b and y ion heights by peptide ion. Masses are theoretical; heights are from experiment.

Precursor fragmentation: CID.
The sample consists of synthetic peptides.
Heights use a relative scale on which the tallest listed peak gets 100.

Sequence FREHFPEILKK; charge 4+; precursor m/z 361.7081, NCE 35
m/z 130.102 (12) y3(3+)
m/z 138.108 (1) y2(2+)
m/z 147.113 (15) y1
m/z 152.592 (1) b2(2+)
m/z 194.650 (7) y3(2+)
m/z 217.113 (3) b3(2+)
m/z 243.162 (7) y6(3+)
m/z 251.192 (50) y4(2+)
m/z 272.138 (100) b6(3+)
m/z 275.208 (20) y2
m/z 285.643 (44) b4(2+)
m/z 292.185 (23) y7(3+)
m/z 304.177 (5) b2
m/z 315.152 (5) b7(3+)
m/z 337.871 (11) y8(3+)
m/z 352.847 (20) b8(3+)
m/z 359.177 (1) b5(2+)
m/z 364.239 (4) y6(2+)
m/z 380.885 (2) y9(3+)
m/z 388.292 (41) y3
m/z 390.542 (2) b9(3+)
m/z 407.703 (13) b6(2+)
m/z 433.219 (10) b3
m/z 433.240 (10) b10(3+)
m/z 437.773 (71) y7(2+)
m/z 472.225 (100) b7(2+)
m/z 501.376 (20) y4
m/z 506.303 (2) y8(2+)
m/z 528.767 (40) b8(2+)
m/z 570.278 (60) b4
m/z 585.309 (3) b9(2+)
m/z 630.419 (10) y5
m/z 649.356 (1) b10(2+)
m/z 717.347 (17) b5
m/z 727.471 (4) y6
m/z 814.399 (1) b6
m/z 874.540 (1) y7
m/z 943.442 (1) b7
m/z 1056.526 (1) b8

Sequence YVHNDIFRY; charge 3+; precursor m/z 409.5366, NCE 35
m/z 182.081 (1) y1
m/z 243.129 (5) y3(2+)
m/z 257.624 (1) b4(2+)
m/z 263.139 (2) b2
m/z 299.671 (2) y4(2+)
m/z 315.138 (23) b5(2+)
m/z 338.182 (5) y2
m/z 357.184 (1) y5(2+)
m/z 371.680 (24) b6(2+)
m/z 400.198 (2) b3
m/z 414.206 (1) y6(2+)
m/z 445.214 (1) b7(2+)
m/z 482.735 (11) y7(2+)
m/z 485.251 (100) y3
m/z 514.241 (2) b4
m/z 523.264 (5) b8(2+)
m/z 532.270 (9) y8(2+)
m/z 598.335 (5) y4
m/z 629.268 (20) b5
m/z 713.362 (1) y5
m/z 742.352 (2) b6
m/z 827.405 (1) y6
m/z 889.420 (1) b7

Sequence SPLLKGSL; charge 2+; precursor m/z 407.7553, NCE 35
m/z 132.102 (6) y1
m/z 185.092 (21) b2
m/z 219.134 (1) y2
m/z 259.171 (1) y5(2+)
m/z 270.181 (1) b5(2+)
m/z 276.155 (3) y3
m/z 298.176 (23) b3
m/z 315.713 (28) y6(2+)
m/z 342.208 (11) b7(2+)
m/z 364.239 (100) y7(2+)
m/z 404.250 (1) y4
m/z 411.260 (2) b4
m/z 517.334 (56) y5
m/z 539.355 (4) b5
m/z 596.377 (2) b6
m/z 630.419 (70) y6
m/z 683.409 (13) b7
m/z 727.471 (2) y7

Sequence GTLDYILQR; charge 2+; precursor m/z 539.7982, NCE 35
m/z 159.076 (2) b2
m/z 175.119 (17) y1
m/z 272.160 (3) b3
m/z 303.178 (64) y2
m/z 346.708 (2) y5(2+)
m/z 387.187 (30) b4
m/z 404.222 (2) y6(2+)
m/z 416.262 (100) y3
m/z 460.764 (82) y7(2+)
m/z 511.287 (4) y8(2+)
m/z 529.346 (56) y4
m/z 550.251 (28) b5
m/z 663.335 (43) b6
m/z 692.409 (65) y5
m/z 776.419 (33) b7
m/z 807.436 (71) y6
m/z 904.477 (24) b8
m/z 920.520 (20) y7

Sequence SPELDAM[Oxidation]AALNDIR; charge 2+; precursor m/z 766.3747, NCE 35
m/z 288.203 (79) y2
m/z 314.135 (26) b3
m/z 403.230 (24) y3
m/z 427.219 (23) b4
m/z 460.237 (1) y8(2+)
m/z 495.755 (1) y9(2+)
m/z 517.273 (79) y4
m/z 542.246 (43) b5
m/z 553.269 (1) y10(2+)
m/z 613.283 (21) b6
m/z 630.357 (100) y5
m/z 674.332 (12) y12(2+)
m/z 701.394 (88) y6
m/z 722.859 (10) y13(2+)
m/z 760.318 (2) b7
m/z 772.431 (40) y7
m/z 831.355 (34) b8
m/z 902.392 (41) b9
m/z 919.467 (49) y8
m/z 990.504 (70) y9
m/z 1015.477 (36) b10
m/z 1105.531 (93) y10
m/z 1129.519 (16) b11
m/z 1218.615 (34) y11
m/z 1244.546 (59) b12
m/z 1347.657 (7) y12
m/z 1357.630 (15) b13

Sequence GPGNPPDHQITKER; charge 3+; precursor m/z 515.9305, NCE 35
m/z 155.081 (1) b2
m/z 175.119 (1) y1
m/z 212.103 (1) b3
m/z 216.632 (1) y3(2+)
m/z 267.156 (1) y4(2+)
m/z 304.162 (1) y2
m/z 323.698 (1) y5(2+)
m/z 326.146 (13) b4
m/z 386.672 (1) b8(2+)
m/z 387.727 (1) y6(2+)
m/z 423.199 (1) b5
m/z 432.257 (1) y3
m/z 450.702 (1) b9(2+)
m/z 456.257 (5) y7(2+)
m/z 507.244 (1) b10(2+)
m/z 513.770 (1) y8(2+)
m/z 533.304 (2) y4
m/z 557.767 (1) b11(2+)
m/z 562.296 (7) y9(2+)
m/z 610.823 (100) y10(2+)
m/z 621.815 (1) b12(2+)
m/z 635.278 (1) b7
m/z 646.388 (1) y5
m/z 667.844 (6) y11(2+)
m/z 686.336 (1) b13(2+)
m/z 696.355 (17) y12(2+)
m/z 772.337 (1) b8
m/z 774.447 (1) y6
m/z 900.396 (1) b9
m/z 911.506 (1) y7
m/z 1026.533 (1) y8
m/z 1114.528 (1) b11
m/z 1123.585 (1) y9
m/z 1220.638 (1) y10